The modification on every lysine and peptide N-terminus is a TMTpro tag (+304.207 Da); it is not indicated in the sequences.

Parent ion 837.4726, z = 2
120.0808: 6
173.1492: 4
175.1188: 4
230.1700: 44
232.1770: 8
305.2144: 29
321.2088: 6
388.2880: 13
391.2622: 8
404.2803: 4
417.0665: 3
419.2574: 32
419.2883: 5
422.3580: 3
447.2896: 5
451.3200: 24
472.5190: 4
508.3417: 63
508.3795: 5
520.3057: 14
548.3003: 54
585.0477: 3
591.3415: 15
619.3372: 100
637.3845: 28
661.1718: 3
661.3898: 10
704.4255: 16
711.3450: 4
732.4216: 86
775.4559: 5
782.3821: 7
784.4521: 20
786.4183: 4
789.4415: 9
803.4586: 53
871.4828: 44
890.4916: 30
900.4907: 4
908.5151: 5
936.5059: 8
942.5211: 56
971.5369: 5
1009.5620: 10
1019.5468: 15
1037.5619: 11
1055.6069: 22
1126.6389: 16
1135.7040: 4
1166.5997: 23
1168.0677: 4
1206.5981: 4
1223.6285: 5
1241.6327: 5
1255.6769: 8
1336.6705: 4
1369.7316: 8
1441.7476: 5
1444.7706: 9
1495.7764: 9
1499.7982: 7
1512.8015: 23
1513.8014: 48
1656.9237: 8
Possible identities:
1. NEAIASFEGK (very high)
Mods: only the fixed ones | Chemical formula: C62[13C]14H122N14[15N]4O23 | Mass error: +1.5 ppm | Bond coverage: 9 of 9 | Source protein: RUN and FYVE domain-containing protein 1 (Rufy1, Q8BIJ7) | Location: 485-494 | Precursor neutral mass: 1672.931 Da | Stretches of unproven order: none
Fragment matches:
619.34 → b3
732.42 → b4
508.34 → y2
942.52 → y6
548.30 → b2
803.46 → b5
871.48 → y5
419.26 → b1
890.49 → b6
305.21 → whole tag
637.38 → y3
451.32 → y1
1166.60 → b8
1055.61 → y7
784.45 → y4
704.43 → a4
1126.64 → y8
591.34 → a3
1019.55 → b7-H2O
520.31 → a2
1037.56 → b7
1009.56 → a7
1255.68 → y9
391.26 → a1
120.08 → imm. F
1223.63 → b9
1206.60 → b9-NH3

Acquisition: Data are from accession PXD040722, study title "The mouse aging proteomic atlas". Derived from Mus musculus. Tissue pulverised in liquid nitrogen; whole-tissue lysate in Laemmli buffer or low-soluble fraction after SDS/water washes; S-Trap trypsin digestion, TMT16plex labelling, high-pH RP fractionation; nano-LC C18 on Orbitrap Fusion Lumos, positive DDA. The sample: strain: C57BL/6J; genotype: wild type; mixed in run: ages 6, 15, 24 and 30 months. Peptides were generated by digestion with trypsin. Instrument | Orbitrap Fusion Lumos.